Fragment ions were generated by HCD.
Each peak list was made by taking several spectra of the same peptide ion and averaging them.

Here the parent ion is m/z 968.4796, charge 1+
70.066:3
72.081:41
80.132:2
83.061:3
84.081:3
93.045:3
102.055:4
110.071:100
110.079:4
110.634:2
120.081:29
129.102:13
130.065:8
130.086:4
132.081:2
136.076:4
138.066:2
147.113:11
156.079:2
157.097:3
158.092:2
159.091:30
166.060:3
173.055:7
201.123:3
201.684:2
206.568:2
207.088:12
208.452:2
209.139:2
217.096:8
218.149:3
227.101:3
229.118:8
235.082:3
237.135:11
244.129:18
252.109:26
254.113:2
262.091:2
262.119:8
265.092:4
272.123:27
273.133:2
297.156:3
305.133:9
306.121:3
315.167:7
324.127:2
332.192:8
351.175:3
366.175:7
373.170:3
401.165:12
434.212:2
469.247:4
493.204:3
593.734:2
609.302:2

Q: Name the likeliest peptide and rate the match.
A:
  DGVEVHNAK (prob. 0.99)

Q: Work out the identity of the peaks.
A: 110.071 Imm-H, 72.081 Imm-V, 272.123 b3, 252.109 HN internal, 244.129 a3, 129.102 y1-H2O, 401.165 b4, 147.113 y1, 237.135 VH internal, 332.192 y3, 229.118 VE internal, 173.055 b2, 366.175 EVH internal, 469.247 y4, 102.055 Imm-E, 84.081 Imm-K-NH3, 201.123 VE-CO internal, 218.149 y2, 351.175 VHN internal, 157.097 GV internal, 373.170 a4, 209.139 VH-CO internal

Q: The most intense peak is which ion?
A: Identity of m/z 110.071: Imm-H - the immonium ion of histidine.

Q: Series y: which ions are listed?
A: y1, y2, y3 and y4.

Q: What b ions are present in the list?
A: b2, b3 and b4.